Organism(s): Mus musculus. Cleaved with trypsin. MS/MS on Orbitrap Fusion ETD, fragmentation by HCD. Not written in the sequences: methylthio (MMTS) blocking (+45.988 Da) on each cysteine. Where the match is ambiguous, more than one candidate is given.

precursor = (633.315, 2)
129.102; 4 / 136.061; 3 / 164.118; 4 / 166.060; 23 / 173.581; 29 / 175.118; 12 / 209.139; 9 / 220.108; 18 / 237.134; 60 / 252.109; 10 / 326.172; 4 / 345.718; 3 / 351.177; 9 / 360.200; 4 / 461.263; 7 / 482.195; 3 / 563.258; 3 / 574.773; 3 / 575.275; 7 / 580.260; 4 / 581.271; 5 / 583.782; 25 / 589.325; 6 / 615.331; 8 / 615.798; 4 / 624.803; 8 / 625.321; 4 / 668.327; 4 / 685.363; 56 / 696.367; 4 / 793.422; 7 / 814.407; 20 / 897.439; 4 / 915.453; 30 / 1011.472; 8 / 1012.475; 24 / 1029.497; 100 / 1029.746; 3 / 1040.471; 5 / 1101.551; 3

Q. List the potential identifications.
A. VHNTEPVENAR (0.99)

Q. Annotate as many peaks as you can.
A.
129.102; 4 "?" / 136.061; 3 "?" / 164.118; 4 "?" / 166.060; 23 "?" / 173.581; 29 "?" / 175.118; 12 "y1" / 209.139; 9 "a2" / 220.108; 18 "?" / 237.134; 60 "b2" / 252.109; 10 "internal HN" / 326.172; 4 "internal EPV" / 345.718; 3 "?" / 351.177; 9 "b3" / 360.200; 4 "y3" / 461.263; 7 "?" / 482.195; 3 "?" / 563.258; 3 "b5-H2O" / 574.773; 3 "y10-H2O^2" / 575.275; 7 "?" / 580.260; 4 "?" / 581.271; 5 "b5" / 583.782; 25 "y10^2" / 589.325; 6 "?" / 615.331; 8 "?" / 615.798; 4 "?" / 624.803; 8 "precursor-NH3^2" / 625.321; 4 "?" / 668.327; 4 "?" / 685.363; 56 "y6" / 696.367; 4 "?" / 793.422; 7 "?" / 814.407; 20 "y7" / 897.439; 4 "y8-H2O" / 915.453; 30 "y8" / 1011.472; 8 "?" / 1012.475; 24 "y9-NH3" / 1029.497; 100 "y9" / 1029.746; 3 "?" / 1040.471; 5 "?" / 1101.551; 3 "?"

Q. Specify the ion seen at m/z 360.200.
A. m/z 360.200 is labelled y3, which refers to the last 3 residues (NAR), charge 1+.

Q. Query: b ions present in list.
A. b2, b3 and b5.

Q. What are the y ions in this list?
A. y1, y3, y6, y7, y8, y9 and y10.